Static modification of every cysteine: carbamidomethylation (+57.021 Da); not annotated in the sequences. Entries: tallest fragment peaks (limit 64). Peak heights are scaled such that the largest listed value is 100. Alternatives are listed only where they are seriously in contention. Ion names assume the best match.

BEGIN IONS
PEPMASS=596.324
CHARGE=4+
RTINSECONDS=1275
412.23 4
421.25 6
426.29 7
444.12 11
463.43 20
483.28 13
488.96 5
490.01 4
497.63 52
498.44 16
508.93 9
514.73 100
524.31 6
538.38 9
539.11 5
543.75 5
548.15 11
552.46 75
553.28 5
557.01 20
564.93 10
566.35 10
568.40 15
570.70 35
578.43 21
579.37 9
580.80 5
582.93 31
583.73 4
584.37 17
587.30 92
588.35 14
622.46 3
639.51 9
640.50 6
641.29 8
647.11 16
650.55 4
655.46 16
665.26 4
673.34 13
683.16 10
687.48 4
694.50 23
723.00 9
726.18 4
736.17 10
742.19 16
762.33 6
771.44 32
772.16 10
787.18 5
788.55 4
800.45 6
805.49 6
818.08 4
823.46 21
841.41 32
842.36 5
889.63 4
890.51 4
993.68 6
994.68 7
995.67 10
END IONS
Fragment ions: 639.51 = y(6); 993.68 = y(10); 497.63 = y(10)^2+; 694.50 = y(14)^2+; 463.43 = y(14)^3+; 723.00 = y(15)^2+ +G; 771.44 = y(16)^2+ +P; 514.73 = y(16)^3+; 570.70 = y(18)^3+ +PA; 444.12 = b(5); 673.34 = b(8) +GTA; 841.41 = b(10) +PA; 995.67 = b(12) +PG; 524.31 = y(5)-18; 426.29 = b(5)-18; 483.28 = b(6)-18; 584.37 = b(7)-18; 842.36 = b(10) iso1
Top candidate: GTPSTGTAPAPGPTPVPASVPRPAAK - good
Elemental formula: C105H172N30O33; Monoisotopic mass: 2381.2703 Da; Protein: Beta-crystallin B1 (Crybb1, P02523); Protein positions: 23-48

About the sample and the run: In terms of species, the sample is from Rattus norvegicus. Experimental condition: strain: Brown Norway; material: retina. The protein sample was treated with trypsin for digestion. Instrument for these spectra: LTQ Orbitrap Velos. Fragments were measured at unit resolution, so match them within 0.5 m/z.